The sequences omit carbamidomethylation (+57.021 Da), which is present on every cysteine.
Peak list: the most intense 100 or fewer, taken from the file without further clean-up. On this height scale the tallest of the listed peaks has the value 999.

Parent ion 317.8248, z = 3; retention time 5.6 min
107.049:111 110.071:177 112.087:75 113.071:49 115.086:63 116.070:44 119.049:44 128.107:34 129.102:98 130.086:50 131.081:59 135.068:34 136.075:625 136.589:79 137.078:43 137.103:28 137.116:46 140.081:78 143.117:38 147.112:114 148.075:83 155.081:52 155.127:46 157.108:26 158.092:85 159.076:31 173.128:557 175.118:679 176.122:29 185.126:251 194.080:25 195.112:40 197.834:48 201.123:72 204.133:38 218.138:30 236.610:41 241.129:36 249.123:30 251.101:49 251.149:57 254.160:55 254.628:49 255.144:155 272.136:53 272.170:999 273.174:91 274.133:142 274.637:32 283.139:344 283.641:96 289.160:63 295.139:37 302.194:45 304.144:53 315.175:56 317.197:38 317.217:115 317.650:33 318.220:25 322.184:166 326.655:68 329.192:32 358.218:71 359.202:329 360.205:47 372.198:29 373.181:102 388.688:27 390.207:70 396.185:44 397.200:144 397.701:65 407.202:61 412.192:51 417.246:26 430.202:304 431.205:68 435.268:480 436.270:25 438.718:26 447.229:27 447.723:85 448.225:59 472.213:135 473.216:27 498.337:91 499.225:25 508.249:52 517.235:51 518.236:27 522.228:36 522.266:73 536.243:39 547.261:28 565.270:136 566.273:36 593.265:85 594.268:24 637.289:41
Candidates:
1. GTRDYSPR: 0.99
Mods: none | Molecular formula: C39H62N14O14 | Theoretical neutral mass: 950.4570 Da | Precursor error: -4.6 ppm | Share of listed intensity explained: 50% | Taxon: Homo sapiens | Neutral mass: 950.453 Da
Fragment annotation:
y1: 175.118
y2: 272.170
y2++: 136.589
y3: 359.202
y4: 522.266
y5: 637.289
y6++: 397.200
y7++: 447.723
b2: 159.076
b3: 315.175
b3++: 158.092
b4: 430.202
b5: 593.265
y1-H2O: 157.108
y2-H2O: 254.160
y2-NH3: 255.144
y6-NH3++: 388.688
y7-H2O++: 438.718
b4-H2O: 412.192
a2: 131.081
a5: 565.270
internal YS: 251.101
internal RD: 272.136
internal TRD: 373.181
internal RDYS: 522.228
internal TRDY: 536.243
immonium R-NH3: 112.087
immonium Y: 136.075
immonium Y isotope: 137.078
y1 isotope: 176.122
y2 isotope: 273.174
y3 isotope: 360.205
y6++ isotope: 397.701
b4 isotope: 431.205
y7++ isotope: 448.225
a5 isotope: 566.273
b5 isotope: 594.268

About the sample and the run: The sample was prepared from Homo sapiens. Experimental condition: strain: HEK293; material: cells; extract: total proteome; method: SILAC labelling; fraction: 11. The digest was prepared with trypsin. Tandem mass spectra were obtained by HCD.